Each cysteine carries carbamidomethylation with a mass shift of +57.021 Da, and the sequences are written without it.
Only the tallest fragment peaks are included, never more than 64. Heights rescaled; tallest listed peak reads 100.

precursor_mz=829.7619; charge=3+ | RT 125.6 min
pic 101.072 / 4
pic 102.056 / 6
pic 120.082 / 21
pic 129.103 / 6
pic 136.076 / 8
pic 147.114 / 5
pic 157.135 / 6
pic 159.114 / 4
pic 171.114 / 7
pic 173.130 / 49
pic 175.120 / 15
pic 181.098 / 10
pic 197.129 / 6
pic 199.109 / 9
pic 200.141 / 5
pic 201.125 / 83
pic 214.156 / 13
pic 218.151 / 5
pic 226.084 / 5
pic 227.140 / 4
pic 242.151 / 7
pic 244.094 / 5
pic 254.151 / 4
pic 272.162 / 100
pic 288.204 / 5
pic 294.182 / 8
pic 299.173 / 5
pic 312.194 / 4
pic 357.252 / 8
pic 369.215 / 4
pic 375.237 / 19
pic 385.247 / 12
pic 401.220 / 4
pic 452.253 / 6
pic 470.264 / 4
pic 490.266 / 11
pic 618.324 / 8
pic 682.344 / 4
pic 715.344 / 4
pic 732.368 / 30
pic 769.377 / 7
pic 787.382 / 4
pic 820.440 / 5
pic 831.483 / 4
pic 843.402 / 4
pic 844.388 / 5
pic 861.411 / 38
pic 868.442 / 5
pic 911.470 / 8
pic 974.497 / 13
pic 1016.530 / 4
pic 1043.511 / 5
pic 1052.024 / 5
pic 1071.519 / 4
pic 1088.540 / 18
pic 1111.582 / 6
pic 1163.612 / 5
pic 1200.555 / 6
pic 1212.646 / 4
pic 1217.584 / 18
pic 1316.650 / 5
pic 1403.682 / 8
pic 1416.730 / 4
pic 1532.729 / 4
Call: SLALPTLGTTESVENLENQDSLR, confident
Elemental formula: C104H175N29O41 | Calculated monoisotopic mass: 2486.2500 Da | Mass error: +5.6 ppm | Share of listed intensity explained: 76% | Bond coverage: 16 of 22 | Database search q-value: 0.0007 | Specificity: one end was not made by the enzyme
Peak identities: Q immonium 101.072; E immonium 102.056; internal LG 171.114; a2 173.130; y1 175.120; internal PT-H2O 181.098; internal PT 199.109; b2 201.125; internal EN-H2O 226.084; internal EN 244.094; b3-H2O 254.151; b3 272.162; y2 288.204; internal LPT-H2O 294.182; internal LPT 312.194; a4 357.252; internal PTLG 369.215; y3 375.237; b4 385.247; internal PTLGT 470.264; y4 490.266; y5 618.324; y6-NH3 715.344; y6 732.368; y7-H2O 843.402; y7-NH3 844.388; y7 861.411; y8 974.497; y19-NH3++ 1043.511; y19++ 1052.024; y9-NH3 1071.519; y9 1088.540; y10-NH3 1200.555; y10 1217.584; y11 1316.650; y12 1403.682; y13 1532.729

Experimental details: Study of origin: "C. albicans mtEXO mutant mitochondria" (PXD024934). Sample origin: Candida albicans. Sample details: material: isolated mitochondria; extract: FASP trypsin digest. The protein sample was treated with trypsin for digestion. Recorded with HCD fragmentation (instrument: LTQ Orbitrap Elite).